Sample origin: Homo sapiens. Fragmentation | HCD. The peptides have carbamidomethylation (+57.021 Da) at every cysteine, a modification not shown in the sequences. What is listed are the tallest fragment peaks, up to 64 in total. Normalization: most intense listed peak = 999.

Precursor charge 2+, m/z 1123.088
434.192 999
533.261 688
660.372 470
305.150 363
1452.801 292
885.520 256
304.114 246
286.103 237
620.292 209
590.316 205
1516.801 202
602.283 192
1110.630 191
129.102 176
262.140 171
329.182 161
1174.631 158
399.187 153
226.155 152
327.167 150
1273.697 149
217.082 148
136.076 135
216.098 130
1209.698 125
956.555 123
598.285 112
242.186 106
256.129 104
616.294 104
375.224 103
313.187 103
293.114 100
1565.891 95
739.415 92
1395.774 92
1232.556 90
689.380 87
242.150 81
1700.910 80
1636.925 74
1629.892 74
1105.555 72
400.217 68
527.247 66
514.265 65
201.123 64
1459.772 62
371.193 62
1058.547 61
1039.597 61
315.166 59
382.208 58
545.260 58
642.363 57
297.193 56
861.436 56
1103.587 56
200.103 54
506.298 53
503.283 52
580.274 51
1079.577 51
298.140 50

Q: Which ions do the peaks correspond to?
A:
506.298: y4
660.372: y6
885.520: y8
956.555: y9
1103.587: y10
1174.631: y11
1273.697: y12
1459.772: y13
1516.801: y14
1629.892: y15
1700.910: y16
1079.577: y20++
217.082: b2
304.114: b3
545.260: b5
616.294: b6
129.102: y1-H2O
1039.597: y10-CH4SO
1110.630: y11-CH4SO
1209.698: y12-CH4SO
1395.774: y13-CH4SO
1452.801: y14-CH4SO
1565.891: y15-CH4SO
1636.925: y16-CH4SO
286.103: b3-H2O
399.187: b4-H2O
527.247: b5-H2O
598.285: b6-H2O
861.436: b17-H2O++
242.150: internal-ALG
297.193: internal-APK
313.187: internal-IQA
329.182: internal-SIQ
400.217: internal-SIQA
514.265: internal-PGPYV
136.076: immonium Y

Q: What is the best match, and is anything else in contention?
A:
* SESIQALGWVAM(ox)APKPGPYVK, very high, 99%

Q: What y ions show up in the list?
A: y4, y6, y8, y9, y10, y11, y12, y13, y14, y15, y16 and y20.

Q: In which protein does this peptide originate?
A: Adenylyl cyclase-associated protein 1 (CAP1, Q01518), residues 135 to 155.

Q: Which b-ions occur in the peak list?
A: b2, b3, b5 and b6.